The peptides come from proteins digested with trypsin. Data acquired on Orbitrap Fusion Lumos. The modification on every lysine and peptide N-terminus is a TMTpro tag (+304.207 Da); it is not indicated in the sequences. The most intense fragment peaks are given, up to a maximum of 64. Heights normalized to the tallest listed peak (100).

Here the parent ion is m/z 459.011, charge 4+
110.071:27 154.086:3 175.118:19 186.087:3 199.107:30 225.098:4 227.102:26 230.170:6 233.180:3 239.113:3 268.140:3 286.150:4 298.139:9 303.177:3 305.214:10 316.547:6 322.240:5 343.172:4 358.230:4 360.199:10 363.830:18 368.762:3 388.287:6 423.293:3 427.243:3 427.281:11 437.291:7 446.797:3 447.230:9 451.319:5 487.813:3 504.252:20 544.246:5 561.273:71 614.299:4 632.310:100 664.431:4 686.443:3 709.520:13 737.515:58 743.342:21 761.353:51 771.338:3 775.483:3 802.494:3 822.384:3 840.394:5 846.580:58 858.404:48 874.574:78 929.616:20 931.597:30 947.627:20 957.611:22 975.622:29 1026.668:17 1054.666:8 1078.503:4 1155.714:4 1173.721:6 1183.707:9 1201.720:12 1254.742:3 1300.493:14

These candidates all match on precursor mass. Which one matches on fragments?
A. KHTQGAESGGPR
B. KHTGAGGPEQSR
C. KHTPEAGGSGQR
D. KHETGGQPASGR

C, that is, KHTPEAGGSGQR. b and y ions with a match: 5 for A, 5 for B, 14 for C and 3 for D.

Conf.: high, 99%
Annotation: 632.310 [y7], 874.574 [b2], 561.273 [y6], 737.515 [b1], 846.580 [a2], 761.353 [y8], 858.404 [y9], 199.107 [internal-TP], 975.622 [b3], 110.071 [immonium H], 227.102 [internal-PE], 957.611 [b3-H2O], 743.342 [y8-H2O], 947.627 [a3], 504.252 [y5], 175.118 [y1], 709.520 [a1], 1201.720 [b5], 360.199 [y3], 305.214 [whole tag], 447.230 [y4], 298.139 [internal-PEA], 1183.707 [b5-H2O], 1054.666 [b4-H2O], 1173.721 [a5], 840.394 [y9-H2O], 544.246 [y6-NH3], 614.299 [y7-H2O], 358.230 [b4+++], 343.172 [y3-NH3], 1078.503 [y11-H2O], 286.150 [y2-NH3], 239.113 [internal-HT], 1254.742 [b6-H2O], 303.177 [y2], 186.087 [internal-GQ]